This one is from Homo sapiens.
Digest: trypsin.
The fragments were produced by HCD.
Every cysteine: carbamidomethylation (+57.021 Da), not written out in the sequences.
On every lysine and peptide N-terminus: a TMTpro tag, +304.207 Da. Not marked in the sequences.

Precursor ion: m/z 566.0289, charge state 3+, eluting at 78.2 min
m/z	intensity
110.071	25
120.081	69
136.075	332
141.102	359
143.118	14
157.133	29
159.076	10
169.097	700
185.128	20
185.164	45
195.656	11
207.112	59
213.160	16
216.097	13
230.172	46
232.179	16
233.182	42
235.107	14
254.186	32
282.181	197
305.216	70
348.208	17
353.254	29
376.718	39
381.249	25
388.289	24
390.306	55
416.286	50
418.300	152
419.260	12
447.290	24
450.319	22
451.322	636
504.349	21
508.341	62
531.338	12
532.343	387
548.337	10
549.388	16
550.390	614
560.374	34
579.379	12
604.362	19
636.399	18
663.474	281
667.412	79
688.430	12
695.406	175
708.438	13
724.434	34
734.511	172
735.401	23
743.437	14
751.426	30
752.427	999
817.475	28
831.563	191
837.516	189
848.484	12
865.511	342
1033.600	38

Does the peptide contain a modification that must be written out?
No modification to report.

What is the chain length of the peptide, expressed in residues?
Number of residues: 10.

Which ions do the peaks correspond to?
451.322 = y1+ +K, 550.390 = y2+ +V, 663.474 = y3+ +I, 734.511 = y4+ +A, 831.563 = y5+ +P, 416.286 = y5++, 418.300 = b1+ +L, 532.343 = b2+ +N, 695.406 = b3+ +Y, 752.427 = b4+ +G, 865.511 = b5+ +I, 1033.600 = b7+ +PA, 735.401 = b4-NH3+, 848.484 = b5-NH3+, 390.306 = a1+, 504.349 = a2+, 667.412 = a3+, 724.434 = a4+, 837.516 = a5+, 141.102 = internal PA-CO, 157.133 = internal AI-CO, 169.097 = internal PA, 185.128 = internal AI, 185.164 = internal IV-CO, 213.160 = internal IV, 282.181 = internal IPA, 381.249 = internal PAIV, 136.075 = immonium Y, 305.216 = intact tag

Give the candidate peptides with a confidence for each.
LNYGIPAIVK
Estimated probability: 99%

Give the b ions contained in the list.
b1, b2, b3, b4, b5 and b7.

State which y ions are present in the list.
y1, y2, y3, y4 and y5.

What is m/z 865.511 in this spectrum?
m/z 865.511 is due to b5+, that is, the first 5 residues (LNYGI), charge 1+.